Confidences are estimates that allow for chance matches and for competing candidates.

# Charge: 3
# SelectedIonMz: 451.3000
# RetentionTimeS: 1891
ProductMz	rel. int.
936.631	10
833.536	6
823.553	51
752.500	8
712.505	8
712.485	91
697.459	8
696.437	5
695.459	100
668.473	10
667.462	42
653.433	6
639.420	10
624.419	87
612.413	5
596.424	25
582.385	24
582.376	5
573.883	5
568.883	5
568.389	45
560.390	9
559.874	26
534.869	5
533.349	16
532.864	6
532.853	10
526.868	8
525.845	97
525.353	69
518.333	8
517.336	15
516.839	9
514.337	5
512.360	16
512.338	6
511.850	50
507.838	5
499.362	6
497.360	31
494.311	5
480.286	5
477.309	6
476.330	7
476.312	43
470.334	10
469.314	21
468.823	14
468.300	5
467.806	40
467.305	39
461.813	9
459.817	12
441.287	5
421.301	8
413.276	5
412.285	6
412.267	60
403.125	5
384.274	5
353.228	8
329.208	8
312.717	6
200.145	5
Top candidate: RLAAIVAKQVLLG
Match probability: 99%
Modified residues: none
Mass error: +5.2 ppm
Backbone bonds with an ion: 8 of 12
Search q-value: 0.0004
Neutral mass: 1350.878 Da
Annotation: 312.717 b6 2+, 384.274 a4, 412.267 b4, 412.285 b8 2+, 467.305 b9-H2O 2+, 467.806 b9-H2O 2+ 13C, 469.314 int KQVL, 476.312 b9 2+, 497.360 a5, 516.839 b10-H2O 2+, 517.336 b10-NH3 2+, 525.353 b5, 525.845 b10 2+, 582.385 b11 2+, 596.424 a6, 624.419 b6, 667.462 a7, 695.459 b7, 823.553 b8

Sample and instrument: This sample is of Mus musculus origin. No protease was added before measurement. Run on timsTOF HT.